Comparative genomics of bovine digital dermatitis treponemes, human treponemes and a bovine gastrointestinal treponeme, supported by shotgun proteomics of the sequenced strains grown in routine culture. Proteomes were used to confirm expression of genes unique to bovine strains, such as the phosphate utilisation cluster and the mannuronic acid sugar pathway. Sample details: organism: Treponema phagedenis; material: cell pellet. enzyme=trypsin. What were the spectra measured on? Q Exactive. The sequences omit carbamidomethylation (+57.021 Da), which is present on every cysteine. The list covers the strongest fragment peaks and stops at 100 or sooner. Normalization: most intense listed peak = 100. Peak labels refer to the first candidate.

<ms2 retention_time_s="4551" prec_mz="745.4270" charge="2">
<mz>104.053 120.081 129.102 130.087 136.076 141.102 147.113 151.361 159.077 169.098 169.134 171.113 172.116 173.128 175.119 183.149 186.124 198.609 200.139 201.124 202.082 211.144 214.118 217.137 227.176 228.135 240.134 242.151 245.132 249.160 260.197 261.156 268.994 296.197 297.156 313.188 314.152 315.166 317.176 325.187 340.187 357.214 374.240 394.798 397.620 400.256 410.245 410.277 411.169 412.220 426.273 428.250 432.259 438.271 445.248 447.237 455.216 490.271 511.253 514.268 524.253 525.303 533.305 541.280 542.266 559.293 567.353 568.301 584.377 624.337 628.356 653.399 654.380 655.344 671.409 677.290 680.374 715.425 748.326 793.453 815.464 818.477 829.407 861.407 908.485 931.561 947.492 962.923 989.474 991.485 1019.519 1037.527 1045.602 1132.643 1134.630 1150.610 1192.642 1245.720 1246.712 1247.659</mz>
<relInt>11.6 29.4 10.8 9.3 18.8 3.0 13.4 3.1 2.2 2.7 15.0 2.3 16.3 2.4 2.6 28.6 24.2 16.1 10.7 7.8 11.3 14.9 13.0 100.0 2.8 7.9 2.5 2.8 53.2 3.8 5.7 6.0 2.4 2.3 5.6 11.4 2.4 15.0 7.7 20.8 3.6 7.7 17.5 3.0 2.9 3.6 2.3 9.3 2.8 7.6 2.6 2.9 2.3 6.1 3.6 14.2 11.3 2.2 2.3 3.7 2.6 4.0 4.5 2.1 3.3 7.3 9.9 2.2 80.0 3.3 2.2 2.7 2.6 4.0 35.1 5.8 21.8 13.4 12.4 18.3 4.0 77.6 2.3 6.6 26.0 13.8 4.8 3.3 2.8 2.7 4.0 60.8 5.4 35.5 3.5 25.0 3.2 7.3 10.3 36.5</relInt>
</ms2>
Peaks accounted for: 147.11 = y1+, 260.20 = y2+, 374.24 = y3+, 584.38 = y5+, 671.41 = y6+, 818.48 = y7+, 931.56 = y8+, 1045.60 = y9+, 1132.64 = y10+, 1245.72 = y11+, 245.13 = b2+, 445.25 = b4+, 559.29 = b5+, 129.10 = y1-H2O+, 130.09 = y1-NH3+, 357.21 = y3-NH3+, 567.35 = y5-NH3+, 653.40 = y6-H2O+, 654.38 = y6-NH3+, 541.28 = b5-H2O+, 542.27 = b5-NH3+, 655.34 = b6-NH3+, 217.14 = a2+, 173.13 = int. LS-CO, 183.15 = int. PL-CO, 200.14 = int. NI-CO, 201.12 = int. LS, 202.08 = int. SN, 211.14 = int. PL, 227.18 = int. LL, 228.14 = int. NI, 297.16 = int. LSN-H2O, 315.17 = int. LSN, 325.19 = int. PLN, 412.22 = int. SPLN, 428.25 = int. LLSN, 438.27 = int. PLNI, 104.05 = Imm-M, 120.08 = Imm-F
Sequence: MLLSNIFSPLNIK
Conf.: high, 99%
Formula: C69H116N16O18S
Share of listed intensity explained: 57%
Bond coverage: 10 of 12
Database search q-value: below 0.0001
Source protein: PTS sugar transporter subunit IIA (fruA, A0A0B7GQS5)
Position in protein: 1-13
Order taken from the database: M1-L2, P9-L10